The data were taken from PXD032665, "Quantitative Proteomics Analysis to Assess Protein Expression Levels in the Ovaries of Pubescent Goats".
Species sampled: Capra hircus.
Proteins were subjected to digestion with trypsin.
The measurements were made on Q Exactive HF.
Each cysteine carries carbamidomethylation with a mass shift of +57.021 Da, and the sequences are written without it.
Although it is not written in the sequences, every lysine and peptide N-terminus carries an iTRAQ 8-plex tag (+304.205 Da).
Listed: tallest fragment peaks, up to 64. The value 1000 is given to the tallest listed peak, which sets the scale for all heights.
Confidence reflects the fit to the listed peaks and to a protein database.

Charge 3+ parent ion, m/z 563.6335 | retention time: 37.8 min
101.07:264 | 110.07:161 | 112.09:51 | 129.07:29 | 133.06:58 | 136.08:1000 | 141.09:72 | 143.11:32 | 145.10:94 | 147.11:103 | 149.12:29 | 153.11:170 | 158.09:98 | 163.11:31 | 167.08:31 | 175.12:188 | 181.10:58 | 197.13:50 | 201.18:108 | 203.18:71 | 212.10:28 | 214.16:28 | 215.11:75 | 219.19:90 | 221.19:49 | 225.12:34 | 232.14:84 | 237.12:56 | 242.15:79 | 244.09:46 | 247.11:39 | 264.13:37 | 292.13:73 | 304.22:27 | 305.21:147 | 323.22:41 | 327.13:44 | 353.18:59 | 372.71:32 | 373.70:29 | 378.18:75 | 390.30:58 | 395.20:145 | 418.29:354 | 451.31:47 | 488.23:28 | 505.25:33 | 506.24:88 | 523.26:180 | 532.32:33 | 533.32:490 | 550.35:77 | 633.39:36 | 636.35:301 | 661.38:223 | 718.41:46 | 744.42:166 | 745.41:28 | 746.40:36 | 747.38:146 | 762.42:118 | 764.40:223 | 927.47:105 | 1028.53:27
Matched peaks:
101.07	immonium Q
112.09	immonium R-NH3
136.08	immonium Y
158.09	y(1)-NH3
175.12	y(1)
214.16	QL-CO internal
215.11	y(2)-NH3
232.14	y(2)
242.15	QL internal
244.09	N[+0.9840]Q internal
264.13	YQ-CO internal
292.13	YQ internal
378.18	y(3)-NH3
395.20	y(3)
418.29	b(1)
505.25	y(4)-H2O
506.24	y(4)-NH3
523.26	y(4)
533.32	b(2)
633.39	a(3)
636.35	y(5)
661.38	b(3)
744.42	b(4)-H2O
745.41	b(4)-NH3
747.38	y(6)-NH3
762.42	b(4)
764.40	y(6)
927.47	y(7)
1028.53	y(8)
Assignment: IN[+0.9840]QTYQLQYGR
Est. probability: 99%
Modified residues: deamidation on N2
Formula: C68[13C]7H117N20[15N]O23
Calculated monoisotopic mass: 1687.8836 Da
Error: -2.9 ppm
Matched intensity: 69%
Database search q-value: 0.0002
Order taken from the database: none